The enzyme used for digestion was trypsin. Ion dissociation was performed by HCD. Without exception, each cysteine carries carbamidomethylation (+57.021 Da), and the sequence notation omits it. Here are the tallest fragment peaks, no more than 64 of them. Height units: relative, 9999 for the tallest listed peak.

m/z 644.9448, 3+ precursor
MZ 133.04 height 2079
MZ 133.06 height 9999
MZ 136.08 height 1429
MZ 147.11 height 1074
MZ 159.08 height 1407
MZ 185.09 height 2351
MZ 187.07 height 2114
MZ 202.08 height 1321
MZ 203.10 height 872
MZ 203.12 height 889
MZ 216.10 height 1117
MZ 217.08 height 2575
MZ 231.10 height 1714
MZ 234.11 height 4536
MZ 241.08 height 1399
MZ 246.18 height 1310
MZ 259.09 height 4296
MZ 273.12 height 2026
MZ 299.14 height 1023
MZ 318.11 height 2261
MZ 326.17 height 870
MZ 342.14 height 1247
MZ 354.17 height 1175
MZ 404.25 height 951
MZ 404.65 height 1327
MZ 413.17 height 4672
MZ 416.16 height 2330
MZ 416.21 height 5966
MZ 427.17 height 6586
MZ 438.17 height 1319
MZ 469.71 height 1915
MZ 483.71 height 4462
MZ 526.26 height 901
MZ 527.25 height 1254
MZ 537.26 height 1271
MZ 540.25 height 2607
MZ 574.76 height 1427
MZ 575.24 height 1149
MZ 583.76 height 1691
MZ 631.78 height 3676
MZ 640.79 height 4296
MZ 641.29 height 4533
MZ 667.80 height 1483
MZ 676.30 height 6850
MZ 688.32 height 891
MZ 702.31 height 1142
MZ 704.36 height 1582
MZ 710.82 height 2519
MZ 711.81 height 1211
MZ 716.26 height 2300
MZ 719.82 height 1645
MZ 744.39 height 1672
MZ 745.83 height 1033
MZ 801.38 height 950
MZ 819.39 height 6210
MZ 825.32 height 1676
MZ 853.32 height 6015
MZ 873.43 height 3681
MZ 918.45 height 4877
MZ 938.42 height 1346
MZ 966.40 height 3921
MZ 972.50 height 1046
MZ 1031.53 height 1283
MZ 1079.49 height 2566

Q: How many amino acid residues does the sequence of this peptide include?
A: 17 residues.

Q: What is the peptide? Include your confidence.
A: YDHANDHIISNASCTTN [confident]

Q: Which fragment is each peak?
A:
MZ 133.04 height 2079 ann Imm-C(cam)
MZ 133.06 height 9999 ann y1
MZ 136.08 height 1429 ann Imm-Y
MZ 147.11 height 1074 ann ?
MZ 159.08 height 1407 ann AS internal
MZ 185.09 height 2351 ann TT-H2O internal
MZ 187.07 height 2114 ann ?
MZ 202.08 height 1321 ann SN internal
MZ 203.10 height 872 ann TT internal
MZ 203.12 height 889 ann ?
MZ 216.10 height 1117 ann y2-H2O
MZ 217.08 height 2575 ann y2-NH3
MZ 231.10 height 1714 ann ?
MZ 234.11 height 4536 ann y2
MZ 241.08 height 1399 ann ?
MZ 246.18 height 1310 ann ?
MZ 259.09 height 4296 ann ?
MZ 273.12 height 2026 ann SNA internal
MZ 299.14 height 1023 ann ?
MZ 318.11 height 2261 ann ?
MZ 326.17 height 870 ann ?
MZ 342.14 height 1247 ann ?
MZ 354.17 height 1175 ann ?
MZ 404.25 height 951 ann ?
MZ 404.65 height 1327 ann ?
MZ 413.17 height 4672 ann ?
MZ 416.16 height 2330 ann b3
MZ 416.21 height 5966 ann ?
MZ 427.17 height 6586 ann b7 2+
MZ 438.17 height 1319 ann ?
MZ 469.71 height 1915 ann ?
MZ 483.71 height 4462 ann b8 2+
MZ 526.26 height 901 ann ?
MZ 527.25 height 1254 ann ?
MZ 537.26 height 1271 ann ?
MZ 540.25 height 2607 ann b9 2+
MZ 574.76 height 1427 ann b10-H2O 2+
MZ 575.24 height 1149 ann ?
MZ 583.76 height 1691 ann b10 2+
MZ 631.78 height 3676 ann b11-H2O 2+
MZ 640.79 height 4296 ann b11 2+
MZ 641.29 height 4533 ann b11 2+ isotope
MZ 667.80 height 1483 ann ?
MZ 676.30 height 6850 ann b12 2+
MZ 688.32 height 891 ann ?
MZ 702.31 height 1142 ann ?
MZ 704.36 height 1582 ann ?
MZ 710.82 height 2519 ann b13-H2O 2+
MZ 711.81 height 1211 ann ?
MZ 716.26 height 2300 ann b6
MZ 719.82 height 1645 ann b13 2+
MZ 744.39 height 1672 ann ?
MZ 745.83 height 1033 ann ?
MZ 801.38 height 950 ann ?
MZ 819.39 height 6210 ann ?
MZ 825.32 height 1676 ann ?
MZ 853.32 height 6015 ann b7
MZ 873.43 height 3681 ann ?
MZ 918.45 height 4877 ann ?
MZ 938.42 height 1346 ann a8
MZ 966.40 height 3921 ann b8
MZ 972.50 height 1046 ann ?
MZ 1031.53 height 1283 ann ?
MZ 1079.49 height 2566 ann b9